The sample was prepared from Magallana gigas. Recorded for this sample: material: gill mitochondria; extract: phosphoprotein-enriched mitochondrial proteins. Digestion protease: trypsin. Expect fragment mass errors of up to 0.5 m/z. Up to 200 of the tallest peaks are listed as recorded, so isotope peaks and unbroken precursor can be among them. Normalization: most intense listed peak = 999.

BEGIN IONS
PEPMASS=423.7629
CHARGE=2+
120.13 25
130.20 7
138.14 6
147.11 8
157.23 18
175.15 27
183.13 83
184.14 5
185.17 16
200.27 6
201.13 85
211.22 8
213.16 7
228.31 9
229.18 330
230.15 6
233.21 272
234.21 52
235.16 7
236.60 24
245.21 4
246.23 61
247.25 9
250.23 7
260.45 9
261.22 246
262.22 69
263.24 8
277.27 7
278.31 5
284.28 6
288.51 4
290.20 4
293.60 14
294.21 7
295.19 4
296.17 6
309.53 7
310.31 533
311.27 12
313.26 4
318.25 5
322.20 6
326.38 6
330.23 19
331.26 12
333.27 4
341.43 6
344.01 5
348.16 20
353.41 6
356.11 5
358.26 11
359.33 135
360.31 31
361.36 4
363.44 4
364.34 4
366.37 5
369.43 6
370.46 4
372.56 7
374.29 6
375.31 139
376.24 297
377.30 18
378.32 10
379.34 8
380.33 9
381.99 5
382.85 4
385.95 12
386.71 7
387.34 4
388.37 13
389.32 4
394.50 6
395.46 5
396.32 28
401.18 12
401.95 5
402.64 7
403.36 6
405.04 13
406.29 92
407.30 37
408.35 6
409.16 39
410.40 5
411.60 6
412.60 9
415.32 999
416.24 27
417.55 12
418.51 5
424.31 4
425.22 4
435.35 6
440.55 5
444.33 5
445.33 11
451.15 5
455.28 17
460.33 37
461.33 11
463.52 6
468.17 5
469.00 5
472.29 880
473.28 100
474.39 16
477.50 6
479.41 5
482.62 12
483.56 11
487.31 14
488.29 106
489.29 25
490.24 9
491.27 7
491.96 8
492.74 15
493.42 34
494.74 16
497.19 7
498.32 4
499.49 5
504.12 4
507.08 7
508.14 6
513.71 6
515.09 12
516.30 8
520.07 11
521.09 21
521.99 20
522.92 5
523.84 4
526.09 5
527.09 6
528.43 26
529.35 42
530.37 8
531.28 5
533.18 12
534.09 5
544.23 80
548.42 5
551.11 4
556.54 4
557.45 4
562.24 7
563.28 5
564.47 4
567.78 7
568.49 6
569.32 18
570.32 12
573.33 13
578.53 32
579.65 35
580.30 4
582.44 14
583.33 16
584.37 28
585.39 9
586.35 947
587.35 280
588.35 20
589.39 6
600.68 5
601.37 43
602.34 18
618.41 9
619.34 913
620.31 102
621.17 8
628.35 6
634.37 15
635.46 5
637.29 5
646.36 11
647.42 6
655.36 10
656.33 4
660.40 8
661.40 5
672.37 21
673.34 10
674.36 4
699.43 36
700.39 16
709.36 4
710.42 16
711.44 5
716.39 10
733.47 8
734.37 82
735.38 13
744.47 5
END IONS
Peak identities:
586.35 → y5
472.29 → y4
229.18 → y2-NH3
587.35 → y5 M+1
233.21 → a2
261.22 → b2
375.31 → b3
359.33 → y3
488.29 → b4
473.28 → y4 M+1
246.23 → y2
601.37 → b5
460.33 → a4
699.43 → y6
360.31 → y3 M+1
584.37 → b5-NH3
175.15 → y1
489.29 → b4 M+1
672.37 → b6
602.34 → b5 M+1
700.39 → y6 M+1
673.34 → b6 M+1
585.39 → b5-NH3 M+1
Candidate: FLNLIAR, 99%
Modified residues: none
Chemical formula: C40H67N11O9
Theoretical neutral mass: 845.5123 Da
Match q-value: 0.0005
Order not shown by the fragments: none